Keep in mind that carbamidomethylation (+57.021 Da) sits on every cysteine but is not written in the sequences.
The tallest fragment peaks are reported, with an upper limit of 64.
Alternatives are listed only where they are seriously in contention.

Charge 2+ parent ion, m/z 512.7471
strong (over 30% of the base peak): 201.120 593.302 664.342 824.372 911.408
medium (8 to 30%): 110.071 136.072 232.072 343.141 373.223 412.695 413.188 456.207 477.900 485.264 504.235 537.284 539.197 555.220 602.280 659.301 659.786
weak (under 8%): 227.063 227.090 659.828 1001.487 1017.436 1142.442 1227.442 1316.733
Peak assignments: 373.223 y3 +PTR, 593.302 y5 +GY, 664.342 y6 +A, 824.372 y7 +C, 412.695 y7^2+, 911.408 y8 +S, 456.207 y8^2+, 201.120 b2 +IS, 343.141 b3-H2O, 504.235 precursor-NH3^2+
Proposed sequence: ISCAGYPTR
Estimated confidence: 0.99
Other possibilities: none in contention
Mods: only the fixed ones | Calculated monoisotopic mass: 1023.4808 Da | Backbone bonds with an ion: 5 of 8 | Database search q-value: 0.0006 | Measured neutral mass: 1023.480 Da

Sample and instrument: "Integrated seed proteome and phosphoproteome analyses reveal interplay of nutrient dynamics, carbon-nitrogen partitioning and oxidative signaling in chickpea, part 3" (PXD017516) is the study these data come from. The origin of the sample is Cicer arietinum. The protein sample was treated with trypsin for digestion. The measurements were made on TripleTOF 6600.